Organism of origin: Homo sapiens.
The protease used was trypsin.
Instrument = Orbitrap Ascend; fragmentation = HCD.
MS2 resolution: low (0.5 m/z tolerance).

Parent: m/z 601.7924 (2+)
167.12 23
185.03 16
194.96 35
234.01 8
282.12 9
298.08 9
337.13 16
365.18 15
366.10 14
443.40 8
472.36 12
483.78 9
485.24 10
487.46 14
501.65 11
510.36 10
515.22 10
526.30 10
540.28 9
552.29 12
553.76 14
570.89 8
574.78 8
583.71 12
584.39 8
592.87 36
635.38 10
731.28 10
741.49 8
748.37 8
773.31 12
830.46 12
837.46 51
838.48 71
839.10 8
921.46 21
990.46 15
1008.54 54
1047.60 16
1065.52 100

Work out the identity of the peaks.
[(185.03, "y1 +R[Label:13C(6)15N(4)]"), (472.36, "y4 +VST"), (635.38, "y5 +Y"), (921.46, "y8 +GTQ"), (1008.54, "y9 +S"), (1065.52, "y10 +G"), (194.96, "b2 +HG"), (282.12, "b3 +S"), (731.28, "b7"), (830.46, "b8 +V"), (1047.60, "y10-H2O"), (540.28, "a6"), (167.12, "a2 or y1-H2O"), (990.46, "y9-H2O or a10"), (592.87, "parent-H2O++")]

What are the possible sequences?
{"HGSGTQYVSTR[Label:13C(6)15N(4)]": "near certain"}